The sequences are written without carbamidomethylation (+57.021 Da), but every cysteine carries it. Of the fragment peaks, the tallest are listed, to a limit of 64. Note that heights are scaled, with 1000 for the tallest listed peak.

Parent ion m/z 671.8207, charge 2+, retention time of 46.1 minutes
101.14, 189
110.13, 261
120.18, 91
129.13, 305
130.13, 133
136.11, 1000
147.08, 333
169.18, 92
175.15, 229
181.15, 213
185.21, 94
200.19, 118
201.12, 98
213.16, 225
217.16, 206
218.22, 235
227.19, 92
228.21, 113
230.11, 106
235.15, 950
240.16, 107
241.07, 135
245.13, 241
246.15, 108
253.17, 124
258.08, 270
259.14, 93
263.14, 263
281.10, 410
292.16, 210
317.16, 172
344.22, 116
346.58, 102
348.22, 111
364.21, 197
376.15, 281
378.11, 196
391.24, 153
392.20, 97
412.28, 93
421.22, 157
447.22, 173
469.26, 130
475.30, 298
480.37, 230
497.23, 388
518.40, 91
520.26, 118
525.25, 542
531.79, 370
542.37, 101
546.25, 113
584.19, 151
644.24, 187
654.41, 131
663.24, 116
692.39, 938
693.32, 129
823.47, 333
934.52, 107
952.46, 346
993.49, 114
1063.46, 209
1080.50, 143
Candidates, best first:
1. VYQEMPDYVAK: high, 99%
PTMs: none; Chemical formula: C61H91N13O19S; Precursor error: -0.5 ppm; Protein's organism: Salmonella phage; Order not shown by the fragments: V1-Y2, P6-D7
Assignments: 136.11 (Imm-Y), 235.15 (a2), 692.39 (y6), 531.79 (y9-H2O^2), 952.46 (y8), 147.08 (y1), 823.47 (y7), 129.13 (y1-H2O), 263.14 (b2), 245.13 (b2-H2O), 218.22 (y2), 480.37 (y4), 1063.46 (y9-NH3), 317.16 (y3), 391.24 (b3), 1080.50 (y9), 693.32 (y6 13C), 200.19 (y2-H2O), 520.26 (b4), 412.28 (y7^2)

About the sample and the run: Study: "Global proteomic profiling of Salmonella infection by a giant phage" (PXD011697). The biological material was derived from Salmonella phage SPN3US. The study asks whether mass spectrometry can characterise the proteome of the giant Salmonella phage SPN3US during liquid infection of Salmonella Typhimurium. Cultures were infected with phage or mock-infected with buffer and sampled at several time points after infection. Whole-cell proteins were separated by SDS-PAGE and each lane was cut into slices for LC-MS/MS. Conditions of this sample: material: cells; medium: M9CA medium with glucose. Enzyme: trypsin. Acquisition instrument: Orbitrap Fusion Lumos. Fragments were measured at unit resolution, so match them within 0.5 m/z.